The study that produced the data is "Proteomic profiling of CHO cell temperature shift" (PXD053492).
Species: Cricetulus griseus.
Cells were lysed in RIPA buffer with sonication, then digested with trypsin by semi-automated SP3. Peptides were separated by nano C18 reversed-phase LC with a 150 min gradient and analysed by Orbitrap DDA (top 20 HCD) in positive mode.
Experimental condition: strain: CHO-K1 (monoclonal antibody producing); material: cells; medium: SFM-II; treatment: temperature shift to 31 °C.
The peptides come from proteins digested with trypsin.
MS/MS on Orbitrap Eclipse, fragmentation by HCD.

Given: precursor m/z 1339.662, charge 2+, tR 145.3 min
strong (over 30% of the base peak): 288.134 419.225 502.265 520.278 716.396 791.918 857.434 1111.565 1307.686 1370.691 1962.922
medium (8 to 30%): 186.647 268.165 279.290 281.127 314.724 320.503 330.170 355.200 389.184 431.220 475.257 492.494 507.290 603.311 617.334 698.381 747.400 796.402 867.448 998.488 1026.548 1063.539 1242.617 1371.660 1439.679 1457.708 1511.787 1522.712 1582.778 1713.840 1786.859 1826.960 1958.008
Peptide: ASFITPVPGGVGPMTVAMLMQSTVESA [90%]
Monoisotopic mass: 2677.3165 Da; Explained intensity: 46%; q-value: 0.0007; Observed mass: 2677.309 Da; Termini: one end was not made by the enzyme
Fragment annotation:
ion	m/z
b3-H2O	288.134
b4	419.225
b5-H2O	502.265
internal PVPGGV	507.290
b5	520.278
b6	617.334
b7-H2O	698.381
b7	716.396
b11	1026.548
b16	1511.787
b18	1713.840
b19	1826.960
b20	1958.008
y20	1962.922